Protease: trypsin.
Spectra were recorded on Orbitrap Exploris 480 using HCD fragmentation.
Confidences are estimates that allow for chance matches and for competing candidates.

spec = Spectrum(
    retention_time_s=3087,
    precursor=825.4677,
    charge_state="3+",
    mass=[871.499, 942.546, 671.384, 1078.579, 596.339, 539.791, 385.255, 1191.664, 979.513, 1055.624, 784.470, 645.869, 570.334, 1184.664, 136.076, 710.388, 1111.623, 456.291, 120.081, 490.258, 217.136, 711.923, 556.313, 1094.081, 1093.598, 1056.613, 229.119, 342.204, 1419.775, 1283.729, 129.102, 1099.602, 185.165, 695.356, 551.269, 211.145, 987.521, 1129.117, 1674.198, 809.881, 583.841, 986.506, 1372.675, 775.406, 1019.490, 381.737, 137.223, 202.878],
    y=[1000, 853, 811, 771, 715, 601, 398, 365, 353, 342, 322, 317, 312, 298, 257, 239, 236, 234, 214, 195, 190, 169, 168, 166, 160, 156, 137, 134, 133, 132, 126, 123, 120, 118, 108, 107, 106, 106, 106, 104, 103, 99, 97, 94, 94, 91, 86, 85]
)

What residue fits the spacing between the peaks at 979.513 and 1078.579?
Spacing 99.066 -> valine (V), residue mass 99.068.

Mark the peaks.
y3 +PIR 385.255
y4 +A 456.291
y5 +N 570.334
y6 +T 671.384
y7 +L 784.470
y8 +S 871.499
y9 +A 942.546
y10 +I 1055.624
y11 +E 1184.664
y12 +V 1283.729
b9 979.513
b9^2+ 490.258
b10 +V 1078.579
b10^2+ 539.791
b11 +L 1191.664
b11^2+ 596.339
b12^2+ +V 645.869
b13 +E 1419.775
b13^2+ 710.388
b21^2+ 1094.081
y11-H2O^2+ 583.841
internal PI 211.145
internal VE 229.119
internal LVE 342.204
immonium Y 136.076

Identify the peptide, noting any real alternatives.
TTYTKAELAVLVEIASLTNAPIR (near certain, 99%)

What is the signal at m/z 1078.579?
The annotation at m/z 1078.579 is b10, which stands for the first 10 residues (TTYTKAELAV), charge 1+.

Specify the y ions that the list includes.
y3, y4, y5, y6, y7, y8, y9, y10, y11 and y12.

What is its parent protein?
UspA domain-containing protein (Celly_3057, F0RDD2, Cellulophaga lytica), residues 167 to 189.